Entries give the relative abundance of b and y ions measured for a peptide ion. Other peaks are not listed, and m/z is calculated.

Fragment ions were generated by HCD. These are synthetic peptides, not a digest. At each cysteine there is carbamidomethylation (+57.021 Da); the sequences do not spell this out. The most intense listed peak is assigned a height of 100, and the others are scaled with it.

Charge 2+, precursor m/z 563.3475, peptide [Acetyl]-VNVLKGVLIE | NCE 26
```
148.06	90 = y1
256.13	36 = b2
261.14	63 = y2
327.20	20 = b6^2+
355.20	49 = b3
374.23	8 = y3
376.74	6 = b7^2+
433.28	9 = b8^2+
435.79	1 = y8^2+
468.28	30 = b4
489.82	3 = b9^2+
492.81	5 = y9^2+
530.32	3 = y5
653.40	4 = b6
658.41	17 = y6
752.47	44 = b7
771.50	52 = y7
865.55	100 = b8
870.57	9 = y8
978.63	28 = b9
984.61	7 = y9
```

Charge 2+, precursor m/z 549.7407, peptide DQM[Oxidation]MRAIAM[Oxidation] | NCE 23
```
166.05	82 = y1
237.09	100 = y2
244.09	22 = b2
350.17	5 = y3
375.16	4 = b6^2+
391.13	10 = b3
421.21	5 = y4
428.20	4 = y7^2+
431.70	4 = b7^2+
467.22	8 = b8^2+
492.23	4 = y8^2+
522.17	2 = b4
577.31	10 = y5
678.27	5 = b5
708.35	19 = y6
749.31	10 = b6
855.39	36 = y7
862.39	81 = b7
933.43	57 = b8
```

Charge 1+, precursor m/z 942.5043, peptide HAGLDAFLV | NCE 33
```
209.10	100 = b2
231.17	18 = y2
266.12	37 = b3
379.21	27 = b4
494.24	92 = b5
565.27	56 = b6
712.34	74 = b7
825.43	30 = b8
```

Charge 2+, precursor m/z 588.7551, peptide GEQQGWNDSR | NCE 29
```
175.12	4 = y1
187.07	23 = b2
262.15	29 = y2
315.13	27 = b3
339.15	1 = y5^2+
377.18	11 = y3
443.19	6 = b4
491.22	37 = y4
495.72	7 = y8^2+
500.21	1 = b5
677.30	22 = y5
734.32	100 = y6
862.38	45 = y7
990.44	14 = y8
```

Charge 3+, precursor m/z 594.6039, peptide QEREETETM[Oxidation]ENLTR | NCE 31
```
175.12	19 = y1
258.11	2 = b2
276.17	28 = y2
336.65	1 = b5^2+
387.17	2 = b6^2+
389.25	22 = y3
390.19	10 = y6^2+
414.21	2 = b3
440.71	17 = y7^2+
451.70	8 = b7^2+
502.22	9 = b8^2+
503.29	54 = y4
543.25	5 = b4
575.74	2 = b9^2+
632.34	100 = y5
640.26	2 = b10^2+
672.29	19 = b5
762.85	3 = y12^2+
773.34	20 = b6
779.37	37 = y6
880.42	29 = y7
902.39	51 = b7
1003.43	11 = b8
1009.46	5 = y8
```

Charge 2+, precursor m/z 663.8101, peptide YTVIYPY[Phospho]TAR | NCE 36
```
175.12	14 = y1
246.16	5 = y2
265.12	21 = b2
344.15	23 = y5^2+
347.20	2 = y3
364.19	7 = b3
425.68	8 = y6^2+
477.27	1 = b4
590.23	5 = y4
687.29	100 = y5
850.35	96 = y6
963.43	48 = y7
1062.50	22 = y8
1163.55	3 = y9
```

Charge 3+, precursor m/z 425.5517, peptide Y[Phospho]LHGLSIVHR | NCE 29
```
156.59	5 = y2^2+
175.12	47 = y1
206.13	17 = y3^2+
262.67	5 = y4^2+
312.18	77 = y2
411.25	100 = y3
459.77	10 = y8^2+
494.18	20 = b3
524.33	10 = y4
551.20	18 = b4
611.36	9 = y5
664.29	29 = b5
751.32	38 = b6
```

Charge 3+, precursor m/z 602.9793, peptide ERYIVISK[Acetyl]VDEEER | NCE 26
```
175.12	5 = y1
304.16	7 = y2
331.19	2 = b5^2+
388.67	6 = y6^2+
431.25	1 = b7^2+
433.20	7 = y3
473.73	9 = y7^2+
516.30	7 = b8^2+
517.24	16 = y8^2+
562.25	11 = y4
562.30	8 = b4
573.79	5 = y9^2+
661.37	54 = b5
677.27	100 = y5
774.45	50 = b6
776.34	74 = y6
861.48	13 = b7
946.45	17 = y7
1031.59	28 = b8
1033.48	35 = y8
1130.66	2 = b9
1146.56	4 = y9
```

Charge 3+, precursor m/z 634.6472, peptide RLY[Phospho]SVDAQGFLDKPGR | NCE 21
```
229.15	44 = y4^2+
329.19	25 = y3
343.20	15 = y6^2+
416.74	8 = y7^2+
443.20	10 = b7^2+
445.25	23 = y8^2+
457.29	12 = y4
509.28	12 = y9^2+
535.74	34 = b9^2+
544.80	100 = y10^2+
572.32	32 = y5
602.31	22 = y11^2+
609.27	20 = b10^2+
685.40	46 = y6
787.37	9 = b13^2+
814.35	74 = b6
832.47	8 = y7
864.41	9 = b15^2+
885.39	23 = b7
889.49	28 = y8
1013.45	13 = b8
1070.47	12 = b9
1445.65	26 = b12
```

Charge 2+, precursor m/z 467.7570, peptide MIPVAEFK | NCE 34
```
147.11	21 = y1
245.13	25 = b2
294.18	84 = y2
345.69	98 = y6^2+
423.22	16 = y3
494.26	90 = y4
593.33	44 = y5
690.38	100 = y6
803.47	2 = y7
```

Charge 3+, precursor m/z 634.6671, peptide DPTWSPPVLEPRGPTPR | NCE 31
```
175.12	2 = y1
213.09	9 = b2
314.13	21 = b3
390.73	13 = y7^2+
500.21	3 = b4
527.29	2 = y5
561.32	1 = y10^2+
587.25	5 = b5
609.85	15 = y11^2+
658.38	86 = y12^2+
701.89	100 = y13^2+
780.45	6 = y7
794.93	38 = y14^2+
845.46	17 = y15^2+
```

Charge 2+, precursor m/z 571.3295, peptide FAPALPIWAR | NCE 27
```
219.11	6 = b2
316.17	1 = b3
321.69	2 = y5^2+
378.23	5 = y6^2+
387.20	3 = b4
432.24	1 = y3
462.28	100 = y8^2+
497.80	3 = y9^2+
500.29	4 = b5
545.32	1 = y4
642.37	59 = y5
755.46	12 = y6
826.49	7 = y7
923.55	17 = y8
```

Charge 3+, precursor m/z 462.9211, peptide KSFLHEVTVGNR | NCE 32
```
175.12	11 = y1
216.13	2 = b2
289.16	2 = y2
307.18	18 = b5^2+
346.18	42 = y3
371.70	25 = b6^2+
421.23	5 = b7^2+
445.25	37 = y4
456.24	45 = y8^2+
471.76	2 = b8^2+
476.29	12 = b4
512.78	11 = y9^2+
546.30	100 = y5
586.31	9 = y10^2+
613.35	16 = b5
629.83	39 = y11^2+
645.37	60 = y6
742.39	9 = b6
774.41	48 = y7
841.46	1 = b7
911.47	16 = y8
1024.55	3 = y9
```